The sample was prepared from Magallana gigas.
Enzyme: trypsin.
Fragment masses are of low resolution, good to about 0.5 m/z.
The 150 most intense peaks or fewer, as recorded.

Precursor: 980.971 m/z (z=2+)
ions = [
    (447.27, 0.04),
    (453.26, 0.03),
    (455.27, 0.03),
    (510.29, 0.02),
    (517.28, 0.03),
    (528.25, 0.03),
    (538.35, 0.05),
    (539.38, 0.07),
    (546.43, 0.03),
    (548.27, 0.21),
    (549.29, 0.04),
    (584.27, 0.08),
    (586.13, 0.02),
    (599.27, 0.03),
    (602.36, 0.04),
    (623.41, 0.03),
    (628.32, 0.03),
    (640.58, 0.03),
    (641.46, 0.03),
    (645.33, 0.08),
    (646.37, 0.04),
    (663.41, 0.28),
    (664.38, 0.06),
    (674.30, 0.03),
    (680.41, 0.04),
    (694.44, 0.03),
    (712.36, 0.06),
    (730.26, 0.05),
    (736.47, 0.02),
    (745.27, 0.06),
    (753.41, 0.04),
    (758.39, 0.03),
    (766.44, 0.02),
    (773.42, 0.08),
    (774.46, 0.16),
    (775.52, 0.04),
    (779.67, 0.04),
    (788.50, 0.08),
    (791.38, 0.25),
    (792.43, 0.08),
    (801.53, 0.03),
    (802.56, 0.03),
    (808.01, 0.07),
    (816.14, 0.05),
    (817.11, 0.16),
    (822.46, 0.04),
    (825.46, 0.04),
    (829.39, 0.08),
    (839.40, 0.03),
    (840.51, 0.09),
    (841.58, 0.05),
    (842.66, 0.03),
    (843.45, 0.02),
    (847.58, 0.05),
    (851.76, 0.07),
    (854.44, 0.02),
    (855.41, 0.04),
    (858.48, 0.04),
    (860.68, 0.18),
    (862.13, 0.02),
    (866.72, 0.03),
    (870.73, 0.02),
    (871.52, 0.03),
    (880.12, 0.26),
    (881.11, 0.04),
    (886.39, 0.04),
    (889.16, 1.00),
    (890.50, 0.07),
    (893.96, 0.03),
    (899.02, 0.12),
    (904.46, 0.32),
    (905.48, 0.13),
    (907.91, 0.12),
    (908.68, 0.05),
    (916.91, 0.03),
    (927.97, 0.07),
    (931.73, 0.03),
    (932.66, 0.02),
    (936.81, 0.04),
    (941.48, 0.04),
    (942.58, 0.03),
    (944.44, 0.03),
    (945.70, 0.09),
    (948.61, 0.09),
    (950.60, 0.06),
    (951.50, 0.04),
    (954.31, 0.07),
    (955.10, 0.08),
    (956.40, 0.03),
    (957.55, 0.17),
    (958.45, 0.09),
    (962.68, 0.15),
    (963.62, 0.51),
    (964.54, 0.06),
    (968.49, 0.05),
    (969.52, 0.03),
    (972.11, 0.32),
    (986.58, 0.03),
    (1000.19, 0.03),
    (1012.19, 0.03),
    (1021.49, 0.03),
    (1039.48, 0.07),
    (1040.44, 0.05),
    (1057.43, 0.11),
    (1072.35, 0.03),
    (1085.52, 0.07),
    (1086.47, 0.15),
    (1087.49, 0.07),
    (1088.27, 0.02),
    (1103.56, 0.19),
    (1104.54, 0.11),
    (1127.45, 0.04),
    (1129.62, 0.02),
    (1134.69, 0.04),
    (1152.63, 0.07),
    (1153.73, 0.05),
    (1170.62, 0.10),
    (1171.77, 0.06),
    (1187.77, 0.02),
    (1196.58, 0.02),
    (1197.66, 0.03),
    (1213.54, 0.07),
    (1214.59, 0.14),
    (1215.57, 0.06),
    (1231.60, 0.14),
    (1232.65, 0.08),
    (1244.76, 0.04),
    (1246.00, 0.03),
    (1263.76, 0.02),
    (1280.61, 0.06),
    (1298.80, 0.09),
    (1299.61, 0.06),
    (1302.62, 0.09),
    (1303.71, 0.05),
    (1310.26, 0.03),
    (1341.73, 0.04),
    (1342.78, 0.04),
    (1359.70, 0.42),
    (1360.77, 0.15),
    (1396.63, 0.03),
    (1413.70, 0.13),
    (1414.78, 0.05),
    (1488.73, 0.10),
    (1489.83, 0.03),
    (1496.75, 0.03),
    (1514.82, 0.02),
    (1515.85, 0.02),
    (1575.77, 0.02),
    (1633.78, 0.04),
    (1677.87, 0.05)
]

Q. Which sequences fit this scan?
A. AIGSGSEGAQQALQDTYHK (very strong, 99%)

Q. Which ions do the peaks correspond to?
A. 447.27 = y3+, 455.27 = b6-H2O+, 548.27 = y4+, 549.29 = y4+ M+1, 584.27 = b7-H2O+, 602.36 = b7+, 645.33 = y5-H2O+, 663.41 = y5+, 664.38 = y5+ M+1, 712.36 = b9-H2O+, 730.26 = b9+, 791.38 = y6+, 792.43 = y6+ M+1, 817.11 = y15++, 858.48 = b10+, 860.68 = y16++, 880.12 = y17-H2O++, 889.16 = y17++, 904.46 = y7+, 905.48 = y7+ M+1, 907.91 = b18++, 945.70 = y18++, 957.55 = y8-H2O+, 968.49 = b11-H2O+, 972.11 = precursor-H2O++, 1039.48 = b12-H2O+, 1057.43 = b12+, 1085.52 = y9-H2O+, 1086.47 = y9-NH3+, 1087.49 = y9-NH3+ M+1, 1103.56 = y9+, 1104.54 = y9+ M+1, 1152.63 = b13-H2O+, 1153.73 = b13-H2O+ M+1, 1170.62 = b13+, 1171.77 = b13+ M+1, 1214.59 = y10-NH3+, 1215.57 = y10-NH3+ M+1, 1231.60 = y10+, 1232.65 = y10+ M+1, 1280.61 = b14-H2O+, 1302.62 = y11+, 1303.71 = y11+ M+1, 1359.70 = y12+, 1360.77 = y12+ M+1, 1396.63 = b15-NH3+, 1413.70 = b15+, 1414.78 = b15+ M+1, 1488.73 = y13+, 1489.83 = y13+ M+1, 1496.75 = b16-H2O+, 1575.77 = y14+, 1677.87 = b17+